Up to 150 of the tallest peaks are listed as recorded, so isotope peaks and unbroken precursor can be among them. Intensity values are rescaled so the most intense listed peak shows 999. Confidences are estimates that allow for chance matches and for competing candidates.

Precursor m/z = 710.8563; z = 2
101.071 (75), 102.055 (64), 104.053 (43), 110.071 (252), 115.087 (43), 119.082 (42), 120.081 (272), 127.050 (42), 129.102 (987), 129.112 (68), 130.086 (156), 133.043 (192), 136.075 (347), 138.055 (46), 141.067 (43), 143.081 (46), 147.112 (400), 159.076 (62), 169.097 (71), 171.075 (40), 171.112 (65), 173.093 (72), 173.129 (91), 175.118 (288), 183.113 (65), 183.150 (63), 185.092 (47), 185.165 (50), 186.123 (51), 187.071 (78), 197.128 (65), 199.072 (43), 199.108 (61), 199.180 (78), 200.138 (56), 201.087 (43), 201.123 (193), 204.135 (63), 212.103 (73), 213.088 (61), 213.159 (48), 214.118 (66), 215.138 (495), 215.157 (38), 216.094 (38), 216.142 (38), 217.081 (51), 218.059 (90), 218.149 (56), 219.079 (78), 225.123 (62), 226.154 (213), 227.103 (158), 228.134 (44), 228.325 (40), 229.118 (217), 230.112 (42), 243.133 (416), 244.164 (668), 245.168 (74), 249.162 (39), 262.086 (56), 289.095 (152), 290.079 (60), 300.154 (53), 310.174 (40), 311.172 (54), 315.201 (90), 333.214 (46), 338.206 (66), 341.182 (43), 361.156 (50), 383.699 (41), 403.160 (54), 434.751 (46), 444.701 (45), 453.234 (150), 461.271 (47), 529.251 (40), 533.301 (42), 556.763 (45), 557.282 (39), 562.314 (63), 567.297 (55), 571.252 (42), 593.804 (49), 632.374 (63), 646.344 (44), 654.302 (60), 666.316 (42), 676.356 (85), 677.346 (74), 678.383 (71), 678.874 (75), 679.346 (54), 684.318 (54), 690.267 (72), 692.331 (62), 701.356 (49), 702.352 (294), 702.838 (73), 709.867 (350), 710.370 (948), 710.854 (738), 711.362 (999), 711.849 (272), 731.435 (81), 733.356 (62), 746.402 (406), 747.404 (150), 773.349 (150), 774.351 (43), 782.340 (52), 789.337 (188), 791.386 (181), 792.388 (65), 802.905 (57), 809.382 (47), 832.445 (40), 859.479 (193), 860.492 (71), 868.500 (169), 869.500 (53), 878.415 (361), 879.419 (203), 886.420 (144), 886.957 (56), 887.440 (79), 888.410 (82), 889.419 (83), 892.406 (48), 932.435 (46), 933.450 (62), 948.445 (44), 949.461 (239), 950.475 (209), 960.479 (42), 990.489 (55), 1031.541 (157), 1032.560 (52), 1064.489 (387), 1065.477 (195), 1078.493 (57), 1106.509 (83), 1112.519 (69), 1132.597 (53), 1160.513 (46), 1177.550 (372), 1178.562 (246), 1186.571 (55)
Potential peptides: {"C(cam)GATYHVVFAAPK": "99%"}
Modifications: carbamidomethylation on C1
Calculated monoisotopic mass: 1419.6969 Da
Error: +0.8 ppm
Explained intensity: 40%
Neutral mass: 1419.698 Da
Assigned peaks:
* 110.071 = immonium H
* 120.081 = immonium F
* 129.102 = y(1)-18
* 130.086 = y(1)-17
* 133.043 = a(1)
* 136.075 = immonium Y
* 147.112 = y(1)
* 212.103 = GAT-18 internal
* 218.059 = b(2)
* 226.154 = y(2)-18
* 230.112 = GAT internal
* 244.164 = y(2)
* 245.168 = y(2) 13C
* 289.095 = b(3)
* 315.201 = y(3)
* 434.751 = y(8)^2
* 444.701 = b(8)^2
* 533.301 = y(5)
* 593.804 = y(11)-17^2
* 632.374 = y(6)
* 690.267 = b(6)
* 702.352 = prec-17^2
* 710.854 = prec^2
* 711.362 = prec^2 13C
* 731.435 = y(7)
* 789.337 = b(7)
* 868.500 = y(8)
* 869.500 = y(8) 13C
* 888.410 = b(8)
* 889.419 = b(8) 13C
* 1106.509 = b(10)
* 1132.597 = y(10)
* 1177.550 = b(11)
* 1178.562 = b(11) 13C

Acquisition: Proteolytic enzyme: trypsin.